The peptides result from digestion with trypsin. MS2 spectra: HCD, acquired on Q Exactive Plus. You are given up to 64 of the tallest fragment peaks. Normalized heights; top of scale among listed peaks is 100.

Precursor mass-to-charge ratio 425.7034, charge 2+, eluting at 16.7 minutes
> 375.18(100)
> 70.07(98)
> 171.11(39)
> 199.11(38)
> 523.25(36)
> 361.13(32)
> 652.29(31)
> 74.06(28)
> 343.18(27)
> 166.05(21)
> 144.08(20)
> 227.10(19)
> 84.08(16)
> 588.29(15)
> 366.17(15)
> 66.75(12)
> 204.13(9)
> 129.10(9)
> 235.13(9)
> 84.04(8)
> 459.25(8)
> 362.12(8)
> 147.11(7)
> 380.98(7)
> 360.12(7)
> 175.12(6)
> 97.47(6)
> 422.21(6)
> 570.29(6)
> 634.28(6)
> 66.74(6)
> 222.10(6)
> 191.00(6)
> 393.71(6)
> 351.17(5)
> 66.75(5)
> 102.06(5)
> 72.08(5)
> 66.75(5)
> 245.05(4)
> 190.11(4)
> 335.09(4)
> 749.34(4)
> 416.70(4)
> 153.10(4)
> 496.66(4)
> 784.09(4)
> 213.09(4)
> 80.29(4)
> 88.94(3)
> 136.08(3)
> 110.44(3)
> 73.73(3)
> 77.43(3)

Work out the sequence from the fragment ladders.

A neutral mass of 849.392 Da follows from the precursor at m/z 425.7034 with charge 2+.

We read the y series from the C-terminus, starting from water plus a proton (19.018):
y1 147.11: +128.09 = K
y2 204.13: +57.02 = G
y3 351.17: +147.04 = M(+15.99)
y4 422.21: +71.04 = A
y5 523.25: +101.04 = T
y6 652.29: +129.04 = E
Taking the last y ion from MH+ leaves 198.11 = a gap (could be P + T, in either order)

Sequence with mass gaps: [198.11 Da]ETAM(+15.99)GK.

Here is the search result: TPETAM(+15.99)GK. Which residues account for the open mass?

- TP: calculated 198.100, observed 198.11
The whole peptide comes to 849.390 Da, against 849.392 measured.

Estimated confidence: 0.99
Matched peaks: 147.11 y1, 204.13 y2, 351.17 y3, 422.21 y4, 523.25 y5, 652.29 y6, 375.18 y7++, 199.11 b2, 129.10 y1-H2O, 459.25 y5-CH4SO, 588.29 y6-CH4SO, 634.28 y6-H2O, 343.18 y7-CH4SO++, 366.17 y7-H2O++, 74.06 a1, 171.11 a2, 393.71 precursor-CH4SO++, 416.70 precursor-H2O++, 227.10 internal PE, 70.07 immonium P, 84.04 immonium E-H2O, 84.08 immonium K-NH3, 102.06 immonium E